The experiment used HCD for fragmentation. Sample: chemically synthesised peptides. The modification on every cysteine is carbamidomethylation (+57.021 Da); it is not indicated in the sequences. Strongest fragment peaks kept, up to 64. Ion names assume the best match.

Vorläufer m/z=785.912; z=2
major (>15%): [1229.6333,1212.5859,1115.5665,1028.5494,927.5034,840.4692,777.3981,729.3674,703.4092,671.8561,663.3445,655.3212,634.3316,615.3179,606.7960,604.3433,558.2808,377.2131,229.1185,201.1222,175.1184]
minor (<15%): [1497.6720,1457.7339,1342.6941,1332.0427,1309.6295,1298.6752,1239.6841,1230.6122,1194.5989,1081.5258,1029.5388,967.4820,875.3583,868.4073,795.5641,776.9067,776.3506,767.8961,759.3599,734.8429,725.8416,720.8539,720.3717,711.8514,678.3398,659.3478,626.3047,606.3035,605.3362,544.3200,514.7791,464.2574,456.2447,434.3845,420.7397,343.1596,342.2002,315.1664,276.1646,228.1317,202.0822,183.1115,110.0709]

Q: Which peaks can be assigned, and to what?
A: 110.0709 is immonium H, 175.1184 is y1, 201.1222 is a2, 202.0822 is int(NS), 228.1317 is int(LN), 229.1185 is b2, 276.1646 is y2, 315.1664 is int(LNS), 342.2002 is b3, 343.1596 is int(DLN), 377.2131 is y3, 420.7397 is y7^2, 456.2447 is b4, 464.2574 is y8^2, 514.7791 is y9^2, 604.3433 is y5, 606.3035 is y11-H2O^2, 606.7960 is y11-NH3^2, 615.3179 is y11^2, 626.3047 is b6-H2O, 663.3445 is y12-NH3^2, 671.8561 is y12^2, 703.4092 is y6, 720.3717 is y13-H2O^2, 720.8539 is y13-NH3^2, 729.3674 is y13^2, 776.9067 is precursor-H2O^2, 777.3981 is precursor-NH3^2, 840.4692 is y7, 868.4073 is b8, 927.5034 is y8, 967.4820 is b9, 1028.5494 is y9, 1081.5258 is b10, 1115.5665 is y10, 1194.5989 is b11, 1212.5859 is y11-NH3, 1229.6333 is y11, 1342.6941 is y12, 1457.7339 is y13

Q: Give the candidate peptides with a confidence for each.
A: IDLNSTSHVNITTR, near certain

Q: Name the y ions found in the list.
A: y1, y2, y3, y5, y6, y7, y8, y9, y10, y11, y12 and y13.